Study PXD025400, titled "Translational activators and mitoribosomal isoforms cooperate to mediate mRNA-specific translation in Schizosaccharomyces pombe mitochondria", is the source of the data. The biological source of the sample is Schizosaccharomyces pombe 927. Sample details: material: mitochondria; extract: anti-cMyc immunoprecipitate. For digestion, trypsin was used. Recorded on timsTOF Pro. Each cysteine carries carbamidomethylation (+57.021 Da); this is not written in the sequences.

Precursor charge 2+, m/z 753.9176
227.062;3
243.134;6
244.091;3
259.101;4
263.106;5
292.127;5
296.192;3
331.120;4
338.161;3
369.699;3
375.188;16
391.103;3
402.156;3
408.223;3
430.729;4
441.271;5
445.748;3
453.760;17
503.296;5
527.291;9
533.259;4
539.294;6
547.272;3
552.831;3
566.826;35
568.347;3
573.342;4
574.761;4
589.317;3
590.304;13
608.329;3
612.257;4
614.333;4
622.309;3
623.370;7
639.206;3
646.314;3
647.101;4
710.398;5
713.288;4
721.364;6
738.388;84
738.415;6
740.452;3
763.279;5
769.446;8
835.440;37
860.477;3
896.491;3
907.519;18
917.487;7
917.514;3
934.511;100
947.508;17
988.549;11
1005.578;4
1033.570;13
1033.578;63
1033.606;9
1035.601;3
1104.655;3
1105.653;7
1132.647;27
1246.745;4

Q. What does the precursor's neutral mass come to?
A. Evaluating 2 × (m/z − 1.00728) gives 1505.821 Da.

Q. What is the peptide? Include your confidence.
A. AAIRDPNPVVVLEN
Estimated probability: 99%

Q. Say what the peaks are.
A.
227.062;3 [unassigned]
243.134;6 [internal LE]
244.091;3 [y2-H2O]
259.101;4 [unassigned]
263.106;5 [unassigned]
292.127;5 [unassigned]
296.192;3 [unassigned]
331.120;4 [unassigned]
338.161;3 [unassigned]
369.699;3 [b7²⁺]
375.188;16 [y3]
391.103;3 [unassigned]
402.156;3 [unassigned]
408.223;3 [internal PNPV]
430.729;4 [unassigned]
441.271;5 [internal VVLE]
445.748;3 [unassigned]
453.760;17 [unassigned]
503.296;5 [unassigned]
527.291;9 [b5]
533.259;4 [unassigned]
539.294;6 [unassigned]
547.272;3 [unassigned]
552.831;3 [unassigned]
566.826;35 [b11²⁺]
568.347;3 [unassigned]
573.342;4 [unassigned]
574.761;4 [unassigned]
589.317;3 [unassigned]
590.304;13 [unassigned]
608.329;3 [unassigned]
612.257;4 [unassigned]
614.333;4 [unassigned]
622.309;3 [unassigned]
623.370;7 [b12²⁺]
639.206;3 [unassigned]
646.314;3 [unassigned]
647.101;4 [unassigned]
710.398;5 [a7]
713.288;4 [unassigned]
721.364;6 [b7-NH3]
738.388;84 [b7]
738.415;6 [unassigned]
740.452;3 [unassigned]
763.279;5 [unassigned]
769.446;8 [y7]
835.440;37 [b8]
860.477;3 [unassigned]
896.491;3 [unassigned]
907.519;18 [unassigned]
917.487;7 [b9-NH3]
917.514;3 [unassigned]
934.511;100 [b9]
947.508;17 [unassigned]
988.549;11 [unassigned]
1005.578;4 [a10]
1033.570;13 [unassigned]
1033.578;63 [b10]
1033.606;9 [unassigned]
1035.601;3 [unassigned]
1104.655;3 [a11]
1105.653;7 [unassigned]
1132.647;27 [b11]
1246.745;4 [unassigned]

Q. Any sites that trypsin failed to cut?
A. The sequence shows 1: after R4.

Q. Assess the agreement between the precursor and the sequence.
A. The theoretical value, m/z 753.9174, yields a relative error of +0.3 ppm.